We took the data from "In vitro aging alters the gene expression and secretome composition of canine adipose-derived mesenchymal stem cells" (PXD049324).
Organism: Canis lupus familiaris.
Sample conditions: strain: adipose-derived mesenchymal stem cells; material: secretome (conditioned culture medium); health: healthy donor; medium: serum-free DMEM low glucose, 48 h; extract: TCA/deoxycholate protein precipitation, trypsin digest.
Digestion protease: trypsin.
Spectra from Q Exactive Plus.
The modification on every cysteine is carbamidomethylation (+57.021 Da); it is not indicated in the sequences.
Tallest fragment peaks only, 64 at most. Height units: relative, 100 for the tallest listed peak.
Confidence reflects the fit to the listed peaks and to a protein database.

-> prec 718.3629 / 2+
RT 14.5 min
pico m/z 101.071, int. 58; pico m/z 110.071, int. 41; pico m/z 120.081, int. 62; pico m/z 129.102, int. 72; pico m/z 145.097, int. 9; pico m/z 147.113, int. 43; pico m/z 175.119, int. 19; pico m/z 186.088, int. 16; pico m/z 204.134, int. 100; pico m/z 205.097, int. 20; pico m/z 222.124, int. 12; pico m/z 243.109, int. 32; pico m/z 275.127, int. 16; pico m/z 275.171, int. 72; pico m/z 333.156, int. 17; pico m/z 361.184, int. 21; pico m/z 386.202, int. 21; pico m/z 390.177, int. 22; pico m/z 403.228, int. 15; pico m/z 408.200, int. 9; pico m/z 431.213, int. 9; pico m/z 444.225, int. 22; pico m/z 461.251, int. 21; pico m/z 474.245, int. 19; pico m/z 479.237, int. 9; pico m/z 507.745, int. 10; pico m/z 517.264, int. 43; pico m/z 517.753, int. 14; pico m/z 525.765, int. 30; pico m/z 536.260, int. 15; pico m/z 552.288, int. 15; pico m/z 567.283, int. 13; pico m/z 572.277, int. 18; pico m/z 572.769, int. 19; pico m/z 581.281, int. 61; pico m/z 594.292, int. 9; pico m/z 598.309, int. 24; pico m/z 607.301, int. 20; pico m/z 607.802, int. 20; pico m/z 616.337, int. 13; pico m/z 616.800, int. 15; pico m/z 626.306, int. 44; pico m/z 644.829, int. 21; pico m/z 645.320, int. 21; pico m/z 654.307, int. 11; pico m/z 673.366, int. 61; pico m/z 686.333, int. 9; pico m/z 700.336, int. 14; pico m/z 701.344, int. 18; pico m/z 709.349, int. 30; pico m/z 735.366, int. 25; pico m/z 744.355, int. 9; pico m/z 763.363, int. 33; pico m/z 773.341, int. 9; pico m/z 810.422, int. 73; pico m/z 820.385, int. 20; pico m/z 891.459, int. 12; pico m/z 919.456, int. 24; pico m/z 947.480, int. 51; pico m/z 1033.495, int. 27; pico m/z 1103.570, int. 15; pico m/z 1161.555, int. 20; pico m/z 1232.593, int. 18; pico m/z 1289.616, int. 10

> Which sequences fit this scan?
FGQGVHHGVNQAGK
How sure: firm
Other candidates: none in contention

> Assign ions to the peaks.
imm. Q 101.071; imm. H 110.071; imm. F 120.081; y1-H2O 129.102; y1 147.113; internal GQ 186.088; y2 204.134; b2 205.097; internal NQ 243.109; internal HH 275.127; y3 275.171; b3 333.156; y4-NH3 386.202; b4 390.177; y4 403.228; internal HGVN 408.200; internal GVHH 431.213; y9++ 474.245; y11++ 552.288; b11-H2O++ 572.277; b11-NH3++ 572.769; b11++ 581.281; a6 598.309; y6 616.337; b12++ 616.800; b6 626.306; y13++ 644.829; y7 673.366; a7 735.366; b7 763.363; y8 810.422; b8 820.385; a9 891.459; b9 919.456; y9 947.480; b10 1033.495; y11 1103.570; b11 1161.555; b12 1232.593; b13 1289.616

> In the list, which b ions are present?
b2, b3, b4, b6, b7, b8, b9, b10, b11, b12 and b13.

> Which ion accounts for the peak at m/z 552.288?
The ion observed at m/z 552.288 is y11++. It represents the last 11 residues (GVHHGVNQAGK), charge 2+.